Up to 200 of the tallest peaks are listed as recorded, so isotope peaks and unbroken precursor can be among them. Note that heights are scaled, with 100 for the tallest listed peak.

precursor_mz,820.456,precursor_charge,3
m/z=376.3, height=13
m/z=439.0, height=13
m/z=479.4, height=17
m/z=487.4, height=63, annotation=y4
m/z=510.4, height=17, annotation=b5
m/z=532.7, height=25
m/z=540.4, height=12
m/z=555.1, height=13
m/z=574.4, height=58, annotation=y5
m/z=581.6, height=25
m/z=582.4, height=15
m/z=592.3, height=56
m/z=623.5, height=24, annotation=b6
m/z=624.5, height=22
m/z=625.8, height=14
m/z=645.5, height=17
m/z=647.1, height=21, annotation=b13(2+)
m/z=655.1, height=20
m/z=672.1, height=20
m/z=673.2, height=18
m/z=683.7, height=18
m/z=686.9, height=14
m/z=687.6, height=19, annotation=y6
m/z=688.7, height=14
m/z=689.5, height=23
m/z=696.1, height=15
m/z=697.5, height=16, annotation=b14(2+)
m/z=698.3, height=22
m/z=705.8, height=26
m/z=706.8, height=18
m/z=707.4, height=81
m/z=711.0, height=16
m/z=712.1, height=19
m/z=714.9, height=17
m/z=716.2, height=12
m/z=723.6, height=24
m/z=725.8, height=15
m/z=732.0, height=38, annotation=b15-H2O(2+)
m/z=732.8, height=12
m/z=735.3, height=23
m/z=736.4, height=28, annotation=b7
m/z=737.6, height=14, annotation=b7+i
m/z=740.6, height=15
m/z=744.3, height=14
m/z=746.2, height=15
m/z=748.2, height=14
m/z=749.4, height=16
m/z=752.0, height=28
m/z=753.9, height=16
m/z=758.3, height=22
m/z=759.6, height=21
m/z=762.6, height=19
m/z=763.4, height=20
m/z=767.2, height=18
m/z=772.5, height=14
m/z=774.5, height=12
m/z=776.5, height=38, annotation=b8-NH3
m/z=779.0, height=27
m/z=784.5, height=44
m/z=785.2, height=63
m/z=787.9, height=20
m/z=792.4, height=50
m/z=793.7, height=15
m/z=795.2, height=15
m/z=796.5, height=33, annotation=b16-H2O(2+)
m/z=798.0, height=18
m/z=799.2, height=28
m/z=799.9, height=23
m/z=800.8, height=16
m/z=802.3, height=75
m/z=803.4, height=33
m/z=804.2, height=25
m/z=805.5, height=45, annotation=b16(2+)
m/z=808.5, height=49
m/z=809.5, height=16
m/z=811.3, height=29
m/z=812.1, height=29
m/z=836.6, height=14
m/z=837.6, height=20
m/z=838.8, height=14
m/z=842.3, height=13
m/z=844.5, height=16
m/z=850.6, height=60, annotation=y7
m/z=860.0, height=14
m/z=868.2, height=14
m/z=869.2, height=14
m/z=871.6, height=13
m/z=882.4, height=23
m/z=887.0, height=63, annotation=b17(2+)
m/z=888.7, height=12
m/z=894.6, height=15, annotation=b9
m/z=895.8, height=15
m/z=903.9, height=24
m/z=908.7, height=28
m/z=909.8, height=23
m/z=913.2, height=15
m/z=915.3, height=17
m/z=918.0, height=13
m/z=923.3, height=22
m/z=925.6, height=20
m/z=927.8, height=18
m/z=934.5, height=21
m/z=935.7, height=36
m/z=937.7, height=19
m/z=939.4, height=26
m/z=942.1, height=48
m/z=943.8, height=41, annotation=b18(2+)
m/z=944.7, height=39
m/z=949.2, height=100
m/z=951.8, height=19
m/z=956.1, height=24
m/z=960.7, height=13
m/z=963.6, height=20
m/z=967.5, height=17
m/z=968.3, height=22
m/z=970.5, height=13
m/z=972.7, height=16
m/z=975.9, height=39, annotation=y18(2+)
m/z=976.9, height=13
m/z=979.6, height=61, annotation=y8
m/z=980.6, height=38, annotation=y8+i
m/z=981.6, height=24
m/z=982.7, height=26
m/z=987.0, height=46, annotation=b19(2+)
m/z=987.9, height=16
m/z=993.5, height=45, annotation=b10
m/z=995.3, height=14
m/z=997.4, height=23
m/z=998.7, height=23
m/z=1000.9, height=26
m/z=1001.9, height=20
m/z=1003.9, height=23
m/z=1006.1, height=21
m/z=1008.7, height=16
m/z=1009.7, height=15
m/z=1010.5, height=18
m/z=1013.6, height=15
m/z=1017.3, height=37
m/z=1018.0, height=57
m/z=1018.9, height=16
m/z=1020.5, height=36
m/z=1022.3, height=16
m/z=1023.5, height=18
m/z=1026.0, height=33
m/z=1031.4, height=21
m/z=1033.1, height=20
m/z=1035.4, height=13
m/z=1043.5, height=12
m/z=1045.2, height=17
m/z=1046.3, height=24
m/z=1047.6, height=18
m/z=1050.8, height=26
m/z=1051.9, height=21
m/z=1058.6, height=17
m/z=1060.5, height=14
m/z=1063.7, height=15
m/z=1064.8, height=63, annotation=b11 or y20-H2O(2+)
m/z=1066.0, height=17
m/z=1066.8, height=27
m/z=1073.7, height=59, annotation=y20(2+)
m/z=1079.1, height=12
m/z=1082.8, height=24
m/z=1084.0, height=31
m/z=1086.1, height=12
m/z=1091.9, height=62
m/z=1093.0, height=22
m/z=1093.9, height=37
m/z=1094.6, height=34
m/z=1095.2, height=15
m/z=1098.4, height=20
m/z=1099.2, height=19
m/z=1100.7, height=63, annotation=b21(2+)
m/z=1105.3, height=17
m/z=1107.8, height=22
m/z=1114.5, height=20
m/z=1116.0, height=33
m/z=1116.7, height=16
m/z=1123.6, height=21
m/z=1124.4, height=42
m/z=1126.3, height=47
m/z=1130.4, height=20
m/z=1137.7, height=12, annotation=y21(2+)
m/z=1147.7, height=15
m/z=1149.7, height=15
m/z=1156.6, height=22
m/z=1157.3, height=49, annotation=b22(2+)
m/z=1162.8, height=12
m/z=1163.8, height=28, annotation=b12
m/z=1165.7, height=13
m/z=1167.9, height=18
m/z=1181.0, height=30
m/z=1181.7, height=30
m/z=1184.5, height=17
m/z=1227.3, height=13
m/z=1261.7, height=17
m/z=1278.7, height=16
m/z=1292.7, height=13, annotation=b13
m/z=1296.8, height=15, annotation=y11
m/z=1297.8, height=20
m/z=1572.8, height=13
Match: [+57.0215]-AGQPVLLGTVAVETSEYISNLLK (55%)

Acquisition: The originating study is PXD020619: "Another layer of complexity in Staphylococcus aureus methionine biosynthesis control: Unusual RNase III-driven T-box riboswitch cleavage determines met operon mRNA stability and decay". Species sampled: Staphylococcus aureus subsp. aureus str. Newman. Sample details: strain: Newman; material: cells; medium: chemically defined medium without methionine; treatment: methionine addition after methionine deprivation; dose: 10 mM methionine; time: 240 min after methionine addition; method: Orbitrap Elite, label-free. Proteins were digested with trypsin. The fragments were produced by CID. Fragment masses are of low resolution, good to about 0.5 m/z.